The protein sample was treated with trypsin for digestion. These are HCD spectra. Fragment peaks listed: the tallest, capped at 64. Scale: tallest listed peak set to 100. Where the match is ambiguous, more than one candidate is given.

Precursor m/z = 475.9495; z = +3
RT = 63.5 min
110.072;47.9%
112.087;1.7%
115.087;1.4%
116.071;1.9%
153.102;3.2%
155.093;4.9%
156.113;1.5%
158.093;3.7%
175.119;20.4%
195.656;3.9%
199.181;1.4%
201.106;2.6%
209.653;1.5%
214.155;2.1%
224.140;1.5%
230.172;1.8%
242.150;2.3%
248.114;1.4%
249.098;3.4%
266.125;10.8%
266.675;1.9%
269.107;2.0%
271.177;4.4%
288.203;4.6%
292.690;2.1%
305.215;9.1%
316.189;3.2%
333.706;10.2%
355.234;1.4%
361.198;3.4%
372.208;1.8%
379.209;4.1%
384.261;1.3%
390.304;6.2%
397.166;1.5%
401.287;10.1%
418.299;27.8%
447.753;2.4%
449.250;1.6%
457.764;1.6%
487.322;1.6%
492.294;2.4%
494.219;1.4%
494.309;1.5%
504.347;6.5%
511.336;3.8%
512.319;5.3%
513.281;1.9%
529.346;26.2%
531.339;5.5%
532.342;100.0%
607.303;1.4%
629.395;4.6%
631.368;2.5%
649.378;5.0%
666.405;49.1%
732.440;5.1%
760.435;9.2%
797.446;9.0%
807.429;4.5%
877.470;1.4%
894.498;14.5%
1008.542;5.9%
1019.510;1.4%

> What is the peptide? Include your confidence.
[TMTpro]-LNPMHQLLR
Match confidence: 0.99

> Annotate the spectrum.
- imm H, 110.072
- imm R-NH3, 112.087
- y1-NH3, 158.093
- y1, 175.119
- internal-QL-CO, 214.155
- internal-QL, 242.150
- internal-HQ, 266.125
- internal-MH, 269.107
- y2-NH3, 271.177
- y2, 288.203
- intact tag, 305.215
- y5++, 333.706
- internal-QLL, 355.234
- internal-HQL, 379.209
- y3-NH3, 384.261
- a1, 390.304
- internal-MHQ, 397.166
- y3, 401.287
- b1, 418.299
- y7++, 447.753
- b5++, 449.250
- internal-HQLL, 492.294
- internal-PMHQ, 494.219
- a2, 504.347
- y4-H2O, 511.336
- y4-NH3, 512.319
- b6++, 513.281
- y4, 529.346
- b2, 532.342
- internal-PMHQL, 607.303
- b3, 629.395
- y5-NH3, 649.378
- y5, 666.405
- a4, 732.440
- b4, 760.435
- y6, 797.446
- y7-NH3, 877.470
- y7, 894.498
- y8, 1008.542

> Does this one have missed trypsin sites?
No missed cleavages.

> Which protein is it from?
Polymerase basic protein 2 (PB2, A0A7L9GP66, Influenza A), residues 444 to 452; number of other genes with the same peptide: 1.

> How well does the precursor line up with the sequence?
Theory gives m/z 475.9488; the error is then +1.4 ppm.

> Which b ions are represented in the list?
b1, b2, b3, b4, b5 and b6.